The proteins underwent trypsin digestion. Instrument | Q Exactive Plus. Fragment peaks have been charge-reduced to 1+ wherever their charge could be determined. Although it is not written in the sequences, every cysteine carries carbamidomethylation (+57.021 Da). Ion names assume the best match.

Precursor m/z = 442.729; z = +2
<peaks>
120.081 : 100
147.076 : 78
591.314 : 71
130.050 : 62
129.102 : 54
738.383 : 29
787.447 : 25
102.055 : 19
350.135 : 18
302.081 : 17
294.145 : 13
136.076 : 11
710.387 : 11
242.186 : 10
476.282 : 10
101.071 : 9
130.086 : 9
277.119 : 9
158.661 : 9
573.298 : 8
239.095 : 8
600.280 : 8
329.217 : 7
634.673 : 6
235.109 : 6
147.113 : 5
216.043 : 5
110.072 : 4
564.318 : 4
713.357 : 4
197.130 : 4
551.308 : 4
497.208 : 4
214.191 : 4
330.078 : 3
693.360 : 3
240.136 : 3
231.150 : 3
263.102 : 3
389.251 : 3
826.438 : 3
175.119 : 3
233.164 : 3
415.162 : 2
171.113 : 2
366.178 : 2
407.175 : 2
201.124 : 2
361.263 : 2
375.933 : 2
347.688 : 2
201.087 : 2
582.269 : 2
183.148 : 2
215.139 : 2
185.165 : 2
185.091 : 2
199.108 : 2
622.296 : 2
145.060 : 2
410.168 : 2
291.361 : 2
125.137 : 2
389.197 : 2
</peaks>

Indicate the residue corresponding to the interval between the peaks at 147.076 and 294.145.
Measured gap 147.069 versus residue mass 147.068: a match to phenylalanine (F).

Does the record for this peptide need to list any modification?
Nope.

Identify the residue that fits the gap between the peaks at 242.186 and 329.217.
The two peaks differ by 87.031; this matches serine (S), residue mass 87.032.

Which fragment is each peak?
101.071  Imm-Q
120.081  Imm-F
130.050  y1-NH3
147.076  y1
201.124  internal LS
214.191  a2
235.109  internal SF
242.186  b2
263.102  internal FD
277.119  y2-NH3
294.145  y2
329.217  b3
350.135  internal SFD
410.168  internal FDF
476.282  b4
573.298  b5-H2O
591.314  b5
710.387  a6
738.383  b6

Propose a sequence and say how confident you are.
KLSFDFQ [confident]

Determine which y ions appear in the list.
y1 and y2.

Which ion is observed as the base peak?
For m/z 120.081, the assignment is Imm-F: the immonium ion of phenylalanine.

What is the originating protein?
Tryptophan--tRNA ligase, cytoplasmic (WARS1, P23381), residues 465 to 471.